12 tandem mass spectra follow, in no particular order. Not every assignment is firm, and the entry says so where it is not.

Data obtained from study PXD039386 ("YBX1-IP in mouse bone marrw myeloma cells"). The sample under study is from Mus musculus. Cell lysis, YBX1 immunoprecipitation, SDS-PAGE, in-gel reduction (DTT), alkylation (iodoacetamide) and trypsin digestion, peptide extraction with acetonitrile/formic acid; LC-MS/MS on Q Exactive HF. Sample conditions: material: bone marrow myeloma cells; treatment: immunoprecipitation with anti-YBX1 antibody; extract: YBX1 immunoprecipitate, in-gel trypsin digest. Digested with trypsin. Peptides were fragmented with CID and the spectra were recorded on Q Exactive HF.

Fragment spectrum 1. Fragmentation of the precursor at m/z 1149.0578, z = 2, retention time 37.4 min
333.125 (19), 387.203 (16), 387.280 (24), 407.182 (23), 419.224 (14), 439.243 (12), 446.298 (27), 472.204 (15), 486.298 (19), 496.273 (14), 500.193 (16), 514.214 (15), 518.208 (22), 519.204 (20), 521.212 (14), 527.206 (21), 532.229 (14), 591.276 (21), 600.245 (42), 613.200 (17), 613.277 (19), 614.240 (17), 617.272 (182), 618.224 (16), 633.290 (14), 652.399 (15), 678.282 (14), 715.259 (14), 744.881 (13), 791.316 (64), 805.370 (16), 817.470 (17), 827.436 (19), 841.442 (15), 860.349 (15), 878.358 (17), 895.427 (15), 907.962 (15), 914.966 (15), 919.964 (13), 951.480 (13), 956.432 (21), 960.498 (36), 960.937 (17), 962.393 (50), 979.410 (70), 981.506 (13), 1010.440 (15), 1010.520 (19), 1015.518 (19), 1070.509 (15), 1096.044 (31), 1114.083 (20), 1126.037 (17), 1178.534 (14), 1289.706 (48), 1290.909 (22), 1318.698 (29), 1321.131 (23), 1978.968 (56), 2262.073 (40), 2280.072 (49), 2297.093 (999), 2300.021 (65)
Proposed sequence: GTC(cam)AQVC(pam)STPQFEELESVLK
How sure: 0.40
Fragment annotation: 2297.093 [precursor], 617.272 [b6], 979.410 [b9], 791.316 [b7], 1978.968 [y17], 600.245 [b6-17], 1318.698 [y11], 446.298 [y4], 518.208 [b5], 333.125 [internal TC(cam)A], 878.358 [b8], 817.470 [y7], 500.193 [b5-18], 860.349 [b8-18], 744.881 [y13-18(2+)]

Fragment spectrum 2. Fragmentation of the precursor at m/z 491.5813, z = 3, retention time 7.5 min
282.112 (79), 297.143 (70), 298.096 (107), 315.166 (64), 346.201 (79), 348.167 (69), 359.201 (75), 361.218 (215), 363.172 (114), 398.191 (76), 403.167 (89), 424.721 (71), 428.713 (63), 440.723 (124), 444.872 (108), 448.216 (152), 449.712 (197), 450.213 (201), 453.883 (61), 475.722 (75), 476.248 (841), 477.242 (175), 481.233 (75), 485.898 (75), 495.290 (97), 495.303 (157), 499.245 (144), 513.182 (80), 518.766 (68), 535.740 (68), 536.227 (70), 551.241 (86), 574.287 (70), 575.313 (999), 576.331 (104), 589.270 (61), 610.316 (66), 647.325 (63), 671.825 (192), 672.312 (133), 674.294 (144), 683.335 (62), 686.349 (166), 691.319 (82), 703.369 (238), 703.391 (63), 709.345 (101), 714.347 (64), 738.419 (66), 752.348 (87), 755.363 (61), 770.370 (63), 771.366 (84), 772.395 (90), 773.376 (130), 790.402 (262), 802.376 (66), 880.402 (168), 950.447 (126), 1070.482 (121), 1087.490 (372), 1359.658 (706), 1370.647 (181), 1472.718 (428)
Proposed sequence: (cam)-LSKHC(cam)SQVDSVR
How sure: 0.45
Runners-up: LSK(cam)HC(cam)SQVDSVR (0.20); LSKH(cam)C(cam)SQVDSVR (0.05)
Fragment annotation (top candidate): 575.313 [y5], 476.248 [y4], 1472.718 [precursor], 1087.490 [y9], 790.402 [y7], 703.369 [y6], 361.218 [y3], 450.213 [b7(2+) isotope], 449.712 [b7(2+)], 880.402 [b7-18], 686.349 [y6-17], 499.245 [b8(2+)], 773.376 [y7-17], 950.447 [y8], 1070.482 [y9-17], 363.172 [y9(3+)], 298.096 [internal HC(cam)], 772.395 [y7-18], 752.348 [b6-18], 513.182 [internal HC(cam)SQ], 485.898 [precursor-17(3+)], 475.722 [y8(2+)], 535.740 [y9-17(2+)], 315.166 [internal SQV], 770.370 [b6], 683.335 [b5]

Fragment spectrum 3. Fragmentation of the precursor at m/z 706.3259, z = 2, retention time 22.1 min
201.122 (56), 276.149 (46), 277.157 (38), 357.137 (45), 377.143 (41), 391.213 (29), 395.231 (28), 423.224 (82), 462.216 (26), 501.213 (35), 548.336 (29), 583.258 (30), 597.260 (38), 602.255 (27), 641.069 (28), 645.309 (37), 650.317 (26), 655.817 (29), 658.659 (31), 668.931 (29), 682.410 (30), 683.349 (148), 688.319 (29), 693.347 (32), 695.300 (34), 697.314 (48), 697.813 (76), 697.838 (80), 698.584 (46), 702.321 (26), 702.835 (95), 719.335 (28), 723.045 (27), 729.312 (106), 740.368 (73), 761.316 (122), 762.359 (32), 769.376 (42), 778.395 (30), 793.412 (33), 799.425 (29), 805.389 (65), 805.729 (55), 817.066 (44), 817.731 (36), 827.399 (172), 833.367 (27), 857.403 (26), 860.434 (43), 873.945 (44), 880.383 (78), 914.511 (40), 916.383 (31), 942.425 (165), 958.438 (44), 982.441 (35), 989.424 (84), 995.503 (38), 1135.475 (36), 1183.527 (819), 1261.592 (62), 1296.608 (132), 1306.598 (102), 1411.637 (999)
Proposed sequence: DLGT(-h2o)TDSGPYFEK
How sure: 0.45
Runners-up: DLGTT(-h2o)DSGPYFEK (0.45)
Protein match: Trinucleotide repeat-containing gene 6B protein (Tnrc6b, Q8BKI2)
Fragment annotation (top candidate): 1411.637 [precursor], 1183.527 [y11], 827.399 [y7], 942.425 [y8], 683.349 [y5], 1296.608 [y12], 729.312 [b8], 989.424 [b10], 423.224 [y3], 697.813 [precursor-17(2+)], 740.368 [y6], 201.122 [a2], 697.314 [precursor-18(2+)], 583.258 [y11-18(2+)]

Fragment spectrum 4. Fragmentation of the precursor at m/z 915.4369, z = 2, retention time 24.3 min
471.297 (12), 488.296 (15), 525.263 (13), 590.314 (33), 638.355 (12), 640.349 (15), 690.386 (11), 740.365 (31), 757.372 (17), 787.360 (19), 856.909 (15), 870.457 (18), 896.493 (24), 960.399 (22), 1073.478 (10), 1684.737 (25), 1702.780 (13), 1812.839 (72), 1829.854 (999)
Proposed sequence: GQLLSEESH(cam)SAGKGGC(cam)R
How sure: 0.25
Runners-up: GQLLSEESHSAGK(cam)GGC(cam)R (0.10)
Fragment annotation (top candidate): 1829.854 [precursor], 757.372 [b7], 1073.478 [y10]

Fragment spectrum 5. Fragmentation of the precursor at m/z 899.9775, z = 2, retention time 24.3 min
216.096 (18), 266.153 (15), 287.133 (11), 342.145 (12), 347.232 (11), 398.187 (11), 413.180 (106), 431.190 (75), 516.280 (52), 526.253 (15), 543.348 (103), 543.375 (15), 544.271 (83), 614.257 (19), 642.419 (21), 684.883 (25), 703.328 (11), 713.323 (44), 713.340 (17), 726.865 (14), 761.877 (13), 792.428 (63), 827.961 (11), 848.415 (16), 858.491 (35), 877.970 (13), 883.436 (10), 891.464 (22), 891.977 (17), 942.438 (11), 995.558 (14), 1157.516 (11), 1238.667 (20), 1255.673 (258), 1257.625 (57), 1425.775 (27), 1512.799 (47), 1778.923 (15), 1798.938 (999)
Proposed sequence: (cam)-SAASGIPYHSEVPVSLK
How sure: 0.70
Fragment annotation: 1798.938 [precursor], 1255.673 [y11], 413.180 [b5-18], 543.348 [y5], 544.271 [b6], 431.190 [b5], 792.428 [y15(2+)], 516.280 [a6], 1512.799 [y14], 713.323 [internal PYHSEV], 858.491 [y8], 1425.775 [y13], 684.883 [y12(2+)], 891.464 [precursor-17(2+)], 642.419 [y6], 614.257 [internal PYHSE], 216.096 [b2], 526.253 [b6-18], 995.558 [y9], 726.865 [b14(2+)], 347.232 [y3], 1157.516 [b11], 287.133 [b3]

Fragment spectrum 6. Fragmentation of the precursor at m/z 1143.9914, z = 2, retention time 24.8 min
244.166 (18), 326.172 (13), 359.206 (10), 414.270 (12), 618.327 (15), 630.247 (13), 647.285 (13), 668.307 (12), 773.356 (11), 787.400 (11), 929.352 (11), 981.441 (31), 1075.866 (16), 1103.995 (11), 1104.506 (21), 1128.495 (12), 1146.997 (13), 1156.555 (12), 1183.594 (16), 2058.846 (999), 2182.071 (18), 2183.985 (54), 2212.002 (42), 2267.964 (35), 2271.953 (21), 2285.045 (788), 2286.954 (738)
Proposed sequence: no reliable match

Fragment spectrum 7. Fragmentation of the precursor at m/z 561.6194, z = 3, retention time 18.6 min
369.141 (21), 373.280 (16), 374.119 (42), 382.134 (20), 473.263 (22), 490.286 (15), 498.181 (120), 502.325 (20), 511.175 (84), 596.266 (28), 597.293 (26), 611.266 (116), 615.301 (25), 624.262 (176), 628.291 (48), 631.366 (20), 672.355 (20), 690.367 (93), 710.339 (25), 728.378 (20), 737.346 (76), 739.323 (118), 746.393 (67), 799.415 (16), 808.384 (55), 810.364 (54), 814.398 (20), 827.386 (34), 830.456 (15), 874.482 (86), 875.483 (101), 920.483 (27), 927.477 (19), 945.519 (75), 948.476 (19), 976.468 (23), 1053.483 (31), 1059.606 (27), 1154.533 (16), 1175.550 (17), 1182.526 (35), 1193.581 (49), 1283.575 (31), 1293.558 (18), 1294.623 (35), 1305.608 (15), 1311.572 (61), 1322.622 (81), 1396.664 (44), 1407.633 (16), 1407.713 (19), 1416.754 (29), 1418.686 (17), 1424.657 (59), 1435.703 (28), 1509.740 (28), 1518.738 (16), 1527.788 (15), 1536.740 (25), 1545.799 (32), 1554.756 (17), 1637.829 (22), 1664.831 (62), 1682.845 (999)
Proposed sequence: HEDELLAK(cam)EAELTK
How sure: 0.90
Mass error: -9.4 ppm; Protein match: Myosin-9 (Myh9, Q8VDD5); Order not shown by the fragments: E9-A10
Fragment annotation: 624.262 [b5], 875.483 [y7], 690.367 [y6], 511.175 [b4], 1322.622 [b11], 737.346 [b6], 808.384 [b7], 1193.581 [b10], 374.119 [internal EDE], 1294.623 [a11], 1545.799 [y13], 1416.754 [y12], 1435.703 [b12], 596.266 [a5], 1059.606 [y9], 597.293 [b10(2+)], 1536.740 [b13], 976.468 [b8-17], 473.263 [y4-17], 672.355 [y6-18], 382.134 [b3], 1407.713 [a12], 1418.686 [b12-17], 1518.738 [b13-18], 490.286 [y4], 1527.788 [y13-18]

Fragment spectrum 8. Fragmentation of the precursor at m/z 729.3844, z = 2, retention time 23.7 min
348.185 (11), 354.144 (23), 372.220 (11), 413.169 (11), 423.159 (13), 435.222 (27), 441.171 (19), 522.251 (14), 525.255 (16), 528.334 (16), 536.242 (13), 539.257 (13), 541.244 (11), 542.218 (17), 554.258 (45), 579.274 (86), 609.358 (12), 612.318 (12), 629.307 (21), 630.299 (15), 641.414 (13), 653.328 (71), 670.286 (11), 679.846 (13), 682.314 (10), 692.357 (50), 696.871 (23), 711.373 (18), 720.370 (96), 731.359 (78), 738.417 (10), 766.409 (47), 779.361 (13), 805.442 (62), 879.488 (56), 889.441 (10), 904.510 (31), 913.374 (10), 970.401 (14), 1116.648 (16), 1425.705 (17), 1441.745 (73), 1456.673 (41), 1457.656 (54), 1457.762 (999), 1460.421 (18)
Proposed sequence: QD(-h2o)QSIVLLGSSGSGK
How sure: 0.60
Runners-up: QDQS(-h2o)IVLLGSSGSGK (0.25)
Protein match: Unconventional myosin-XVIIIa (Myo18a, Q9JMH9)
Fragment annotation (top candidate): 1457.762 [precursor], 579.274 [y7], 653.328 [b6], 805.442 [y9], 879.488 [b8], 692.357 [y8], 766.409 [b7], 554.258 [b5], 904.510 [y10], 435.222 [y5], 354.144 [b3], 441.171 [b4], 522.251 [y6], 536.242 [b5-18], 423.159 [b4-18], 348.185 [y4], 738.417 [a7]

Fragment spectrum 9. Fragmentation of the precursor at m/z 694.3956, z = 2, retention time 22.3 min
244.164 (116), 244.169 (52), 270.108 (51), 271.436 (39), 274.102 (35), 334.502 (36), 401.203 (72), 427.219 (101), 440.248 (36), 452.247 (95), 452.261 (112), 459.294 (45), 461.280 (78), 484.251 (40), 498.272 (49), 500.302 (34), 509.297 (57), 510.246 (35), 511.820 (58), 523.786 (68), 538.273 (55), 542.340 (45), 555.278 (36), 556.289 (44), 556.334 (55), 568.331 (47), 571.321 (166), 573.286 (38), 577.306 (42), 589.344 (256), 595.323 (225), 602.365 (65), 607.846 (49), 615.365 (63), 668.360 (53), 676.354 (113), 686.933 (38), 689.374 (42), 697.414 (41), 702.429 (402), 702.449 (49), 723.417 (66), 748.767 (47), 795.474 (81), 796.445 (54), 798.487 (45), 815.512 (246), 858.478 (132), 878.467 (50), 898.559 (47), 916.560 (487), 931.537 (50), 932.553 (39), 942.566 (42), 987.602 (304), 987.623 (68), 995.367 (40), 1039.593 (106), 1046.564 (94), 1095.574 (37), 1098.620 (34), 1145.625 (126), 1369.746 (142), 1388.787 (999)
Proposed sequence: ASELATLIQTK(cam)R
How sure: 0.70
Fragment annotation: 916.560 [y7], 702.429 [y5], 987.602 [y8], 589.344 [y4], 815.512 [y6], 461.280 [y3], 401.203 [b4], 615.365 [y10(2+)], 668.360 [b7-18], 270.108 [b3-18], 898.559 [y7-18], 798.487 [y6-17], 573.286 [b6], 555.278 [b6-18]

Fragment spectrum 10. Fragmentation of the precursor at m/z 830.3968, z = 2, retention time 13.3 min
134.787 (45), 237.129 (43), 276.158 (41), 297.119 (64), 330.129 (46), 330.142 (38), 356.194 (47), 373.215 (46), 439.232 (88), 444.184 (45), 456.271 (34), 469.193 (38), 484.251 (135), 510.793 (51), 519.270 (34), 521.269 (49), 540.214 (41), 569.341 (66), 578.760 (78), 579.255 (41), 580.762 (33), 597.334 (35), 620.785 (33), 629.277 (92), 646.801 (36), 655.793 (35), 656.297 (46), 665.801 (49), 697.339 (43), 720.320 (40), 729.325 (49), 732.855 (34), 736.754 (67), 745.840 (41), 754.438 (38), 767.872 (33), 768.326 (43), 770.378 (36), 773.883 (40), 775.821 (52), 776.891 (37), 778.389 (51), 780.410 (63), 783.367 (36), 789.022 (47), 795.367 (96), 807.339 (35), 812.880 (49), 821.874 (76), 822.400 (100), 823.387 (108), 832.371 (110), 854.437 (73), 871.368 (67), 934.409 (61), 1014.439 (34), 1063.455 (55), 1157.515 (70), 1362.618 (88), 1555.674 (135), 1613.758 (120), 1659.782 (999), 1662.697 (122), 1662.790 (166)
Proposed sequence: (cam)-LQGQLEQGDDTAAEK
How sure: 0.40
Fragment annotation: 1659.782 [precursor], 484.251 [b4], 821.874 [precursor-17(2+)], 854.437 [b7], 569.341 [a5], 934.409 [y9], 1063.455 [y10], 356.194 [b3], 276.158 [y2], 597.334 [b5], 519.270 [y5]

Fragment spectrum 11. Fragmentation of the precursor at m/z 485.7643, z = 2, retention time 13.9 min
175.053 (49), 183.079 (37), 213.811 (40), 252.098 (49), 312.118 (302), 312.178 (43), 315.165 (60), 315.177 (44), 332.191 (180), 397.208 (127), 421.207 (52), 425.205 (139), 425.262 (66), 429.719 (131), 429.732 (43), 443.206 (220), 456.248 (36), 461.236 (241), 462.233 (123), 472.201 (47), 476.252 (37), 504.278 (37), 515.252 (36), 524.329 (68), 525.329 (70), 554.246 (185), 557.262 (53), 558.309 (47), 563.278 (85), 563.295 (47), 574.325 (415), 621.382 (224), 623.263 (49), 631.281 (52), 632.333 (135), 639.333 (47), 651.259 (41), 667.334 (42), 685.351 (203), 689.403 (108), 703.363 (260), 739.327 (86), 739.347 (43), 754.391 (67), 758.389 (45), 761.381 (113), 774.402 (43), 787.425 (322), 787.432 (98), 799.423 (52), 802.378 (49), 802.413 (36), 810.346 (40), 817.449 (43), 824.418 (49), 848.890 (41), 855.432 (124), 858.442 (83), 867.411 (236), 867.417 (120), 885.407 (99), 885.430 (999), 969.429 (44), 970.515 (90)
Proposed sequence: LT(-h2o)AEIENAK
How sure: 0.85
Mass error: +1.0 ppm; Order not shown by the fragments: L1-T2, N7-A8
Fragment annotation: 574.325 [y5], 703.363 [y6], 461.236 [y4], 685.351 [y6-18], 332.191 [y3], 397.208 [b4], 315.165 [y3-17], 824.418 [b8], 639.333 [b6], 774.402 [y7]

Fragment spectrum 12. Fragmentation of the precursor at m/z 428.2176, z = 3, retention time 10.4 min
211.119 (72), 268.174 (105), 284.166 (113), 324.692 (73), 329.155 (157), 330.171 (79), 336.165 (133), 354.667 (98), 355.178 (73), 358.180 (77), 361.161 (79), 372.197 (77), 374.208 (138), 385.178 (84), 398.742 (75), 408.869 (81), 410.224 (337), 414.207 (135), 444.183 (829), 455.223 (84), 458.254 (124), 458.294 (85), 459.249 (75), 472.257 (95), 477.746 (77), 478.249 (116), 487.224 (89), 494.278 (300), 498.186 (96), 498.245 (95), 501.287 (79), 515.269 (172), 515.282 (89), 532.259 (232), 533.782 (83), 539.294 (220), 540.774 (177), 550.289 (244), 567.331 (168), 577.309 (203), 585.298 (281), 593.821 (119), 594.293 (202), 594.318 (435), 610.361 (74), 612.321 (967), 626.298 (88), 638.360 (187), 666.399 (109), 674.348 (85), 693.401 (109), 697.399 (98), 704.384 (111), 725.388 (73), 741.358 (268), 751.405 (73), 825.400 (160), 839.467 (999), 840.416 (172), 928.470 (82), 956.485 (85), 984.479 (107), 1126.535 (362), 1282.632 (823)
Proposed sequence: RGDDARPGPWR
How sure: 0.99
Mass error: -1.3 ppm; Protein match: Eukaryotic translation initiation factor 3 subunit A (Eif3a, P23116); Order not shown by the fragments: G2-D3, A5-R6, P9-R11
Fragment annotation: 839.467 [y7], 612.321 [y5], 444.183 [b4], 1282.632 [precursor], 1126.535 [y10], 515.269 [y4], 825.400 [b8], 329.155 [b3], 336.165 [b6(2+)], 458.254 [y3], 498.186 [b5-17], 498.245 [y4-17], 477.746 [y8(2+)], 751.405 [y6-17]